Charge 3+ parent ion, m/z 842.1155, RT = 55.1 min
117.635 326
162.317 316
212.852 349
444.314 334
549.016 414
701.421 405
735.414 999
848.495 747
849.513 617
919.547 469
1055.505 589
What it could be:
#1 AGSGWTEVPGLPGPADLAFAASLLAR, probability 0.60
#2 none of these, probability 0.40
Observed mass: 2523.325 Da
Fragment annotation:
117.635 326 none
162.317 316 none
212.852 349 none
444.314 334 none
549.016 414 none
701.421 405 y7
735.414 999 y15^2
848.495 747 y8
849.513 617 none
919.547 469 y9
1055.505 589 b11

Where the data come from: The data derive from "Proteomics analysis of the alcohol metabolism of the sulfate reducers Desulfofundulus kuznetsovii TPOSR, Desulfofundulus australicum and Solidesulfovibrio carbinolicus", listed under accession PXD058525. Protease used: trypsin. Note that the data were acquired on Orbitrap Exploris 480 with HCD fragmentation.